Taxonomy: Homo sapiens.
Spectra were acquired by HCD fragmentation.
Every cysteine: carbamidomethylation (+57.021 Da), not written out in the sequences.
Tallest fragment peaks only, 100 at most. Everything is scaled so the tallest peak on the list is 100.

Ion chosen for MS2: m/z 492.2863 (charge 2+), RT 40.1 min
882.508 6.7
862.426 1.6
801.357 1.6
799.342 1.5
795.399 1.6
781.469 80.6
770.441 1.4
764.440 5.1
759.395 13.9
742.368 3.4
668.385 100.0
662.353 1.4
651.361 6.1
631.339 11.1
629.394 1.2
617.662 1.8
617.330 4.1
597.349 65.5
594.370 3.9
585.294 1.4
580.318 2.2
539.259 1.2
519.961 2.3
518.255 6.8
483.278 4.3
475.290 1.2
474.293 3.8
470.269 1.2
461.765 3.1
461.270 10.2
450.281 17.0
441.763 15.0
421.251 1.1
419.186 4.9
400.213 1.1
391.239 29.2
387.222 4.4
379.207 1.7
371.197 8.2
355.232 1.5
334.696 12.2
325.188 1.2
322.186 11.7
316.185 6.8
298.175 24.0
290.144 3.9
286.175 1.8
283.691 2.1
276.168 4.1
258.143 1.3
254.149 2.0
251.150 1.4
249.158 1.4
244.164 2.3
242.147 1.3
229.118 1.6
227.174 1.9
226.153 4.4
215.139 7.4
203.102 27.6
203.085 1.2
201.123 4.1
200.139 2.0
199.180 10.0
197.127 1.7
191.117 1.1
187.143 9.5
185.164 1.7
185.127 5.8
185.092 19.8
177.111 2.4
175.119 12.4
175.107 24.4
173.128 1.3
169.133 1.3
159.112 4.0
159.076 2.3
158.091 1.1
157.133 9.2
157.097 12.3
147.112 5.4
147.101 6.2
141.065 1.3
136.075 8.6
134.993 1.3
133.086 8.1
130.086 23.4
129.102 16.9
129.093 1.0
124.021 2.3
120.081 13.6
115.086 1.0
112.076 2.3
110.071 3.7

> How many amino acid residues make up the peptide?
It has 8 residues.

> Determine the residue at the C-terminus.
Arginine, R.

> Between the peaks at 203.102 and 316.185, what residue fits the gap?
Observed 113.083, residue mass 113.084, matched to leucine or isoleucine (L/I).

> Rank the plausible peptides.
TTLAFKFR
ID confidence: 99%
Alternatives: nothing close

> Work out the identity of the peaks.
175.12,y1
322.19,y2
450.28,y3
597.35,y4
668.39,y5
334.70,y5 2+
781.47,y6
391.24,y6 2+
882.51,y7
441.76,y7 2+
203.10,b2
316.19,b3
387.22,b4
158.09,y1-NH3
580.32,y4-NH3
651.36,y5-NH3
764.44,y6-NH3
185.09,b2-H2O
298.18,b3-H2O
175.11,a2
483.28,precursor-H2O 2+
157.13,internal LA-CO
185.13,internal LA
187.14,internal TL-CO
197.13,internal TL-H2O
215.14,internal TL
276.17,internal FK
286.18,internal TLA
120.08,immonium F

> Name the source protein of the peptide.
Proteasome subunit beta type-5 (PSMB5, P28074), residues 61 to 68.

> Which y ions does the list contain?
y1, y2, y3, y4, y5, y6 and y7.

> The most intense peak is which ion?
Assignment for m/z 668.385: y5, i.e. the last 5 residues (AFKFR), charge 1+.

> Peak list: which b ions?
b2, b3 and b4.